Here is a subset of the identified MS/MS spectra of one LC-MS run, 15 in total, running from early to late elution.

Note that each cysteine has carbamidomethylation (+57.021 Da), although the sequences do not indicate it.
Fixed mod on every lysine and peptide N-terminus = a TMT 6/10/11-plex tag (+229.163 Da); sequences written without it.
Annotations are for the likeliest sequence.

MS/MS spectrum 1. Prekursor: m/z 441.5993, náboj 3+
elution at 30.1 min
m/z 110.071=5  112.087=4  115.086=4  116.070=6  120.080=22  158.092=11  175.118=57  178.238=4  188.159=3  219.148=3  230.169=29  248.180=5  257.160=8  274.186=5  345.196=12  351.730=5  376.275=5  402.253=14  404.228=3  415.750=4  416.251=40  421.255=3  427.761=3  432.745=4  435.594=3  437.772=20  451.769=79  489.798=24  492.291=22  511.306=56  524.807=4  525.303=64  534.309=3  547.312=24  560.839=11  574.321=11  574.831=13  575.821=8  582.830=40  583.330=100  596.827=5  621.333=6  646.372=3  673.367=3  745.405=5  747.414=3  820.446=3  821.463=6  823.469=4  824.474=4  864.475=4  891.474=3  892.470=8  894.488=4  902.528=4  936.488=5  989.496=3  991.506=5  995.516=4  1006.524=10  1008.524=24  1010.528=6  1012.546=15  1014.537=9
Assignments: 175.118 y1 +R | 274.186 y2 +V | 421.255 y3 +F | 492.291 y4 +A | 621.333 y5 +E | 489.798 y6^2 +K | 345.196 b1 +D | 351.730 b2^2 +K | 416.251 b3^2 +E | 902.528 b4 +A | 451.769 b4^2 | 525.303 b5^2 +F | 158.092 y1-NH3 | 257.160 y2-NH3 | 404.228 y3-NH3 | 435.594 prec-H2O^3 | 112.087 imm R-NH3 | 120.080 imm F | 230.169 tag ion
Best match: DKEAFVR [99%]
Calculated monoisotopic mass: 1321.7760 Da

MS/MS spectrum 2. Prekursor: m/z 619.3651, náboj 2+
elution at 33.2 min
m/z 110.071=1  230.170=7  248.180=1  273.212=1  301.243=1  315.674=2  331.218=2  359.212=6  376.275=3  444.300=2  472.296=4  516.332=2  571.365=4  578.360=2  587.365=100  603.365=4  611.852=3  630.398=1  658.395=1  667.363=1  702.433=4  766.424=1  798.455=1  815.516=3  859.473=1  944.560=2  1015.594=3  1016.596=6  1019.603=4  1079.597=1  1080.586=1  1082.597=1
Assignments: 376.275 y1 +K | 667.363 y4 +SGM(ox) | 766.424 y5 +V | 359.212 b1 +E | 472.296 b2 +I | 571.365 b3 +V | 658.395 b4 +S | 516.332 y3-CH4SO | 603.365 y4-CH4SO | 702.433 y5-CH4SO | 815.516 y6-CH4SO | 798.455 b6-CH4SO | 331.218 a1 | 444.300 a2 | 630.398 a4 | 587.365 prec-CH4SO^2 | 230.170 tag ion
Best match: EIVSGM(ox)K [90%]
Calculated monoisotopic mass: 1236.7154 Da

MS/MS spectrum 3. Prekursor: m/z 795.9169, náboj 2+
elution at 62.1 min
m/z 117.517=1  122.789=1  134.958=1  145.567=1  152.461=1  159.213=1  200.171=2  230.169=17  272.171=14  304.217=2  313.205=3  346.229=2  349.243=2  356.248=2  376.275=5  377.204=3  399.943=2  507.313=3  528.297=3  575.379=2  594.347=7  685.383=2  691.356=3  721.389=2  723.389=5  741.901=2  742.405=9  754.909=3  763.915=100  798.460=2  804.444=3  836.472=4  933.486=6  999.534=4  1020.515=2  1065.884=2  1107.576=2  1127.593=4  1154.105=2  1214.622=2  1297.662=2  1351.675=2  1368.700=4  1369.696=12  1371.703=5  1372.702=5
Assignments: 376.275 y1 +K | 507.313 y2 +M | 594.347 y3 +S | 723.389 y4 +E | 836.472 y5 +L | 999.534 y6 +Y | 1127.593 y7 +Q | 1214.622 y8 +S | 377.204 b1 +M(ox) | 528.297 b3-CH4SO | 691.356 b4-CH4SO | 804.444 b5-CH4SO | 933.486 b6-CH4SO | 1020.515 b7-CH4SO | 763.915 prec-CH4SO^2 | 230.169 tag ion
Best match: M(ox)SQYLESMK [90%]
Calculated monoisotopic mass: 1589.8199 Da

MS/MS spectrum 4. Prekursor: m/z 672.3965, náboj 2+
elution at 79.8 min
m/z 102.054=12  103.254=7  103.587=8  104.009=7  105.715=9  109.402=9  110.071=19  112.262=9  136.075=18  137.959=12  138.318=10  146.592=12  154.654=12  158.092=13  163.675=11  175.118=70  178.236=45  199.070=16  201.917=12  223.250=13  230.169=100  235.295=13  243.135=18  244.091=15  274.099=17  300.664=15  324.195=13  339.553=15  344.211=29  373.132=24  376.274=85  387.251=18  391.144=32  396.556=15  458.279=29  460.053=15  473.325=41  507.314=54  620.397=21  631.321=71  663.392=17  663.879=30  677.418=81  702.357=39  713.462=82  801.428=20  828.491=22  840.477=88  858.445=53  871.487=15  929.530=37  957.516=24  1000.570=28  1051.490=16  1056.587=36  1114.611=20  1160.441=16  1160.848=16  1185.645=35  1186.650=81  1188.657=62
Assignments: 175.118 y1 +R | 713.462 y7 | 828.491 y8 +D | 929.530 y9 +T | 1000.570 y10 +A | 344.211 b1 +N | 631.321 b4 +ATD | 702.357 b5 +A | 801.428 b6 +V | 858.445 b7 +G | 957.516 b8 +V | 1056.587 b9 +V | 158.092 y1-NH3 | 387.251 a2 | 663.392 prec-H2O^2 | 663.879 prec-NH3^2 | 230.169 tag ion
Best match: NATDAVGVVLR [99%]
Calculated monoisotopic mass: 1342.7772 Da

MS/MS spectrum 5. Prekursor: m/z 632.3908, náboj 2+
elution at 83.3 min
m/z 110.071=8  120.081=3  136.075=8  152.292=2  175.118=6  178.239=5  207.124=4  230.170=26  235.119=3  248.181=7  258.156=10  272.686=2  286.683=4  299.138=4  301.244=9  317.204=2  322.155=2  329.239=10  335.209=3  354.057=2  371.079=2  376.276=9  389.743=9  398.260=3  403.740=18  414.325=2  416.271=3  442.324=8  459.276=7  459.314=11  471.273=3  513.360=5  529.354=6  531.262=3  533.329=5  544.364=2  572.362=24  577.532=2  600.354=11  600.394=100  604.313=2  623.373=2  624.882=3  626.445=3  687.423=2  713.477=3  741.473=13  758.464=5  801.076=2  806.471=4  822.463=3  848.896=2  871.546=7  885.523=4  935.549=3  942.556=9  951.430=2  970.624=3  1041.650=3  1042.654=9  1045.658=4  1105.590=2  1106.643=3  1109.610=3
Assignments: 376.276 y1 +K | 822.463 y5 | 935.549 y6 +L | 329.239 b1 +V | 442.324 b2 +L | 513.360 b3 +A | 626.445 b4 +L | 741.473 b5 +D | 459.314 y2-CH4SO | 687.423 y4-CH4SO | 758.464 y5-CH4SO | 871.546 y6-CH4SO | 301.244 a1 | 414.325 a2 | 713.477 a5 | 600.394 prec-CH4SO^2 | 230.170 tag ion
Best match: VLALDM(ox)K [99%]
Calculated monoisotopic mass: 1262.7674 Da

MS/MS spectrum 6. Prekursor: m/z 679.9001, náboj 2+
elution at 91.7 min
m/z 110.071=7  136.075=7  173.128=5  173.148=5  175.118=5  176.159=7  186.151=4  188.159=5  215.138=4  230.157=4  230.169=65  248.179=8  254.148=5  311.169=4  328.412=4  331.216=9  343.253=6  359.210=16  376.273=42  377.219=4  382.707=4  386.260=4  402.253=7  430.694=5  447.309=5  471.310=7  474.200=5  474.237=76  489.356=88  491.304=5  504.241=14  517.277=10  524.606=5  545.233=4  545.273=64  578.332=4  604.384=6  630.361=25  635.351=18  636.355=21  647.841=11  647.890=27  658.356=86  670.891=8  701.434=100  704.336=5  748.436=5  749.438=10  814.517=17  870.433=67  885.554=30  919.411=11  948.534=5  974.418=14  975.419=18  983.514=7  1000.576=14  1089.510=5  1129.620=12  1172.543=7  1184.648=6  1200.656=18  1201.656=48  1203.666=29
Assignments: 376.273 y1 +K | 489.356 y2 +L | 604.384 y3 +D | 701.434 y4 +P | 814.517 y5 +L | 885.554 y6 +A | 1000.576 y7 +D | 359.210 b1 +E | 474.237 b2 +D | 545.273 b3 +A | 658.356 b4 +L | 870.433 b6 +PD | 983.514 b7 +L | 331.216 a1 | 517.277 a3 | 630.361 a4 | 670.891 prec-H2O^2 | 230.169 tag ion
Best match: EDALPDLK [99%]
Calculated monoisotopic mass: 1357.7859 Da

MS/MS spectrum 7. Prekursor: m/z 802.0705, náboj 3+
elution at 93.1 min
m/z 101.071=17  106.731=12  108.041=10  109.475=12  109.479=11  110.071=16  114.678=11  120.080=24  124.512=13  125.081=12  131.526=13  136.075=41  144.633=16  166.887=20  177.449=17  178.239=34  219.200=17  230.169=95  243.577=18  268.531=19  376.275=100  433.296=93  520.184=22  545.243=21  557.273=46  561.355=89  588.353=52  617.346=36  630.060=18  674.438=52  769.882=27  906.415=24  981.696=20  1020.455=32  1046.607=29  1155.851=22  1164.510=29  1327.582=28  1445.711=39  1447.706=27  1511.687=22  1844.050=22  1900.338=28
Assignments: 376.275 y1 +K | 433.296 y2 +G | 561.355 y3 +Q | 674.438 y4 +L | 617.346 b4 | 906.415 b6 +CE | 1020.455 b7 +N | 1164.510 b9 +SG | 1327.582 b10 +Y | 101.071 imm Q | 120.080 imm F | 136.075 imm Y | 230.169 tag ion
Best match: NSSVCENSGYFQQLQGK [99%]
Calculated monoisotopic mass: 2403.1895 Da

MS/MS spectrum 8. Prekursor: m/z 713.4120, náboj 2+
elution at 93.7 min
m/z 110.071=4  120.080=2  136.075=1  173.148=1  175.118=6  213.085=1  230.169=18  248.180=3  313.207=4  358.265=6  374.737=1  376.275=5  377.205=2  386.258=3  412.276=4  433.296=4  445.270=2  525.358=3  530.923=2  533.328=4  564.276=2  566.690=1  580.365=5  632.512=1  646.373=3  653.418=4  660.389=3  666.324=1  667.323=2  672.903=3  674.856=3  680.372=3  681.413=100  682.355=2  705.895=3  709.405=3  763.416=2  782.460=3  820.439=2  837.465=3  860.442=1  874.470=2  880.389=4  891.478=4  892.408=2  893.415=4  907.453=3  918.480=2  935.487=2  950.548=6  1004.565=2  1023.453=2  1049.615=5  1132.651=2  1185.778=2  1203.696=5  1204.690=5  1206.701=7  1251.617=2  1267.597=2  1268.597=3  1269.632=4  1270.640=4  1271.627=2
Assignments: 376.275 y1 +K | 433.296 y2 +G | 580.365 y3 +F | 709.405 y4 +E | 837.465 y5 +Q | 950.548 y6 +L | 1049.615 y7 +V | 377.205 b1 +M(ox) | 358.265 y1-H2O | 820.439 y5-NH3 | 412.276 b2-CH4SO | 525.358 b3-CH4SO | 653.418 b4-CH4SO | 782.460 b5-CH4SO | 681.413 prec-CH4SO^2 | 120.080 imm F | 230.169 tag ion
Best match: M(ox)VLQEFGK [90%]
Calculated monoisotopic mass: 1424.8103 Da

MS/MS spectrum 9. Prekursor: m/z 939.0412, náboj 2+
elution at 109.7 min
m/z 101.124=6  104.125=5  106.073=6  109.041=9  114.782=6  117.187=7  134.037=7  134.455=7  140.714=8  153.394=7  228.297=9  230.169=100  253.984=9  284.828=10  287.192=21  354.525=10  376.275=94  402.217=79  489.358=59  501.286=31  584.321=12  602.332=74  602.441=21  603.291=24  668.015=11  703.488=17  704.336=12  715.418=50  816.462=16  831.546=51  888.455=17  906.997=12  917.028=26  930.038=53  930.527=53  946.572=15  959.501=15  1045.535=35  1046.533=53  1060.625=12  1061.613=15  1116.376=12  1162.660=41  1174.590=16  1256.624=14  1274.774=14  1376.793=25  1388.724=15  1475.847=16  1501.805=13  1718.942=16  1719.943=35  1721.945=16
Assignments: 376.275 y1 +K | 489.358 y2 +L | 602.441 y3 +L | 1274.774 y10 | 287.192 b1 +G | 603.291 b5 | 704.336 b6 +T | 888.455 b8 +LA | 959.501 b9 +A | 1388.724 b13 | 1501.805 b14 +L | 715.418 y12-NH3^2 | 930.038 prec-H2O^2 | 930.527 prec-NH3^2 | 230.169 tag ion
Best match: GGSGDTLAATQSLLK [95%]
Calculated monoisotopic mass: 1876.0671 Da
Probably mixed in: GDVTITNDGATILK, charge 2, m/z 938.54; its peaks: 402.217 b2 | 501.286 b3 | 602.332 b4 | 703.488 y4 | 816.462 b6 | 831.546 y6 | 946.572 y7 | 1045.535 b8

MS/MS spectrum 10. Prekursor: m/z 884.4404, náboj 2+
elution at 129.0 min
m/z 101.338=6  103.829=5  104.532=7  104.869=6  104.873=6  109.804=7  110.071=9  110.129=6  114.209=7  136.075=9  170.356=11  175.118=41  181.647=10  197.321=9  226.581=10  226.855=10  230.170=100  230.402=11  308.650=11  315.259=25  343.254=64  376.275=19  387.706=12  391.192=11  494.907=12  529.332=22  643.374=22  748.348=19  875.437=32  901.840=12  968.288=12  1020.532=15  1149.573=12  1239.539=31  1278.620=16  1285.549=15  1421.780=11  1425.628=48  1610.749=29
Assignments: 175.118 y1 +R | 391.192 y3 +SE | 748.348 y6 +EEV | 1239.539 y10 | 1425.628 y11 +W | 343.254 b1 +L | 529.332 b2 +W | 643.374 b3 +N | 1020.532 b6 +FTE | 1149.573 b7 +E | 1278.620 b8 +E | 315.259 a1 | 875.437 prec-H2O^2 | 230.170 tag ion
Best match: LWNFTEEEVSER [99%]
Calculated monoisotopic mass: 1766.8678 Da

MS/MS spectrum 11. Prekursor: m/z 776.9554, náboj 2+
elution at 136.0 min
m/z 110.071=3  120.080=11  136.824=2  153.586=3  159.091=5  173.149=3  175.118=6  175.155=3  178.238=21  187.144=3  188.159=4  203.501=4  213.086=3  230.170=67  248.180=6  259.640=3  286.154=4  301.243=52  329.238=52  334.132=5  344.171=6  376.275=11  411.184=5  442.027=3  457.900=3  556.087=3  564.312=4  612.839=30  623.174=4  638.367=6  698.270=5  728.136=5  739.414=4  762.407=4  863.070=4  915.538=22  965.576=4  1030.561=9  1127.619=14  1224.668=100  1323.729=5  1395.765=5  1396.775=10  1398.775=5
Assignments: 175.118 y1 +R | 915.538 y7 | 1030.561 y8 +D | 1127.619 y9 +P | 564.312 y9^2 | 1224.668 y10 +P | 612.839 y10^2 | 329.238 b1 +V | 638.367 b4 +PPD | 739.414 b5 +T | 965.576 b7 +II | 344.171 y2-NH3 | 301.243 a1 | 213.086 int(PD) | 286.154 int(VW) | 411.184 int(PPDT) | 159.091 imm W | 230.170 tag ion
Best match: VPPDTIIQVWR [99%]
Calculated monoisotopic mass: 1551.8976 Da

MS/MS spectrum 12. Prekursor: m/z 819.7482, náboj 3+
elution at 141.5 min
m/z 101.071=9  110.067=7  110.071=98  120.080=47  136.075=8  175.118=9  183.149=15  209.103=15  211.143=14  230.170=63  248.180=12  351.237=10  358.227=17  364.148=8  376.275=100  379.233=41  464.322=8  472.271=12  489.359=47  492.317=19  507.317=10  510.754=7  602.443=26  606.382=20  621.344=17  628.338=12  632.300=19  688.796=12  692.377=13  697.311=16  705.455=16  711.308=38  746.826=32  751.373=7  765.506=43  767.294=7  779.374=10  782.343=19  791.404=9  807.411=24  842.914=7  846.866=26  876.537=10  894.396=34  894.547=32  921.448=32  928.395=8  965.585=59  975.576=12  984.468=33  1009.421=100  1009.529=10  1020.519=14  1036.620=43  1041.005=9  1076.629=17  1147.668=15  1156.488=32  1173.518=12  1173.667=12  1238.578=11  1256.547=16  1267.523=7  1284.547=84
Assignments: 376.275 y1 +K | 489.359 y2 +I | 602.443 y3 +L | 765.506 y4 +Y | 894.547 y5 +E | 965.585 y6 +A | 1036.620 y7 +A | 358.227 b1 +Q | 472.271 b2 +N | 632.300 b3 +C | 779.374 b4 +F | 894.396 b5 +D | 1009.421 b6 +D | 1156.488 b7 +F | 1284.547 b8 +Q | 711.308 b9^2 +H | 746.826 b10^2 +A | 782.343 b11^2 +A | 846.866 b12^2 +E | 928.395 b13^2 +Y | 876.537 y5-H2O | 1267.523 b8-NH3 | 751.373 a4 | 1256.547 a8 | 209.103 int(HA) | 364.148 int(AEY) | 101.071 imm Q | 110.071 imm H | 120.080 imm F | 136.075 imm Y | 230.170 tag ion
Best match: QNCFDDFQHAAEYLIK [99%]
Calculated monoisotopic mass: 2456.2200 Da

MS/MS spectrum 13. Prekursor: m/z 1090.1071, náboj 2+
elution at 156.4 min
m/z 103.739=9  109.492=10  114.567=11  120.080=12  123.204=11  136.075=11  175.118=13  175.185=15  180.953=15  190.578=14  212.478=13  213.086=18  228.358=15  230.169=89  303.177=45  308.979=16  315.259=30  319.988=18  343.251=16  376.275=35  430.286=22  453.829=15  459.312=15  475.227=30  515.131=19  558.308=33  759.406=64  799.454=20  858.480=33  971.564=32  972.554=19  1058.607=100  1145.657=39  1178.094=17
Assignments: 376.275 y1 +K | 343.251 b1 +I | 430.286 b2 +S | 759.406 b5 +VDD | 858.480 b6 +V | 971.564 b7 +L | 459.312 y2-CH4SO | 315.259 a1 | 120.080 imm F | 230.169 tag ion
Best match: ISVDDVLPVFDNLM(ox)K [90%]
Calculated monoisotopic mass: 2178.2012 Da

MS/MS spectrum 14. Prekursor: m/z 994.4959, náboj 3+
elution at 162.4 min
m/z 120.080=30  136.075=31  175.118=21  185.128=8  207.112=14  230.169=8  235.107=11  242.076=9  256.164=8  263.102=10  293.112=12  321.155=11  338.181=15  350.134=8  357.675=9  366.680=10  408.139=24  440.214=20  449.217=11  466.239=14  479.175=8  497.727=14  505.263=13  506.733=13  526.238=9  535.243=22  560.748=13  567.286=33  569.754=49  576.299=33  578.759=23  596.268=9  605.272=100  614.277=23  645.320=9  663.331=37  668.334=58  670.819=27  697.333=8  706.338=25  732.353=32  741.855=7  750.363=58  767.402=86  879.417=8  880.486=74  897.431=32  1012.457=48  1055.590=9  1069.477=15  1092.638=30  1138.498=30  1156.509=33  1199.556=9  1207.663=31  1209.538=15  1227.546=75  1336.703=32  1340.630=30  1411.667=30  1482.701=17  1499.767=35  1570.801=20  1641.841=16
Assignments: 175.118 y1 +R | 338.181 y2 +Y | 466.239 y3 +Q | 567.286 y4 +T | 668.334 y5 +T | 767.402 y6 +V | 880.486 y7 +I | 1092.638 y9 +VL | 1207.663 y10 +D | 1336.703 y11 +E | 1499.767 y12 +Y | 1570.801 y13 +A | 1641.841 y14 +A | 505.263 b3 +MGS | 576.299 b4 +A | 663.331 b5 +S | 750.363 b6 +S | 897.431 b7 +F | 1012.457 b8 +D | 1069.477 b9 +G | 1156.509 b10 +S | 1227.546 b11 +A | 1340.630 b12 +L | 1411.667 b13 +A | 1482.701 b14 +A | 321.155 y2-NH3 | 449.217 y3-NH3 | 645.320 b5-H2O | 732.353 b6-H2O | 879.417 b7-H2O | 1138.498 b10-H2O | 1209.538 b11-H2O | 1199.556 a11 | 185.128 int(AL) | 207.112 int(SF-CO) | 235.107 int(SF) | 256.164 int(ALA) | 263.102 int(FD) | 293.112 int(YE) | 350.134 int(SFD) | 408.139 int(YED) | 479.175 int(AYED) | 120.080 imm F | 136.075 imm Y | 230.169 tag ion
Best match: MGSASSFDGSALAAYEDVLIVTTQYR [99%]
Calculated monoisotopic mass: 2980.4691 Da

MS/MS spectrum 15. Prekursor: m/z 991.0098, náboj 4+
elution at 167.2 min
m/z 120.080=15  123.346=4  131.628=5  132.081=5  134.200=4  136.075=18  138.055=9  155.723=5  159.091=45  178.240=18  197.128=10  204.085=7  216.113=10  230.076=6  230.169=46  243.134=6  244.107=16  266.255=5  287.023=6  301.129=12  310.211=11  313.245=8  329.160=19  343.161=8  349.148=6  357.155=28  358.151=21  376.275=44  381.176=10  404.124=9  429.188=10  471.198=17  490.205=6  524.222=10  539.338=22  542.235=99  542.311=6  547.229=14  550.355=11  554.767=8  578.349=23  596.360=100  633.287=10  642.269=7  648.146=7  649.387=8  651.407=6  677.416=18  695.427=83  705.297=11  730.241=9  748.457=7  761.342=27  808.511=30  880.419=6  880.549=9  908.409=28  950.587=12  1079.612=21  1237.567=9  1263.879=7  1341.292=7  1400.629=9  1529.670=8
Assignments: 376.275 y1 +K | 649.387 y3 +CL | 748.457 y4 +V | 1079.612 y7 +PSF | 633.287 b3 +QCD | 761.342 b4 +Q | 908.409 b5 +F | 1237.567 b8 +VTE | 1400.629 b9 +Y | 1529.670 b10 +E | 880.419 a5 | 120.080 imm F | 136.075 imm Y | 230.169 tag ion
Best match: QCDQFVTEYEPVLIEVLVEVM(ox)DPSFVCLK [90%]
Calculated monoisotopic mass: 3960.0016 Da

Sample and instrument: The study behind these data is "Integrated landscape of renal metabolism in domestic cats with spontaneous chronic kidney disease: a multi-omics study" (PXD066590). The analysed material came from Felis catus. Conditions of this sample: material: kidney cortex. enzyme=trypsin. Instrument for these spectra: Orbitrap Fusion Lumos.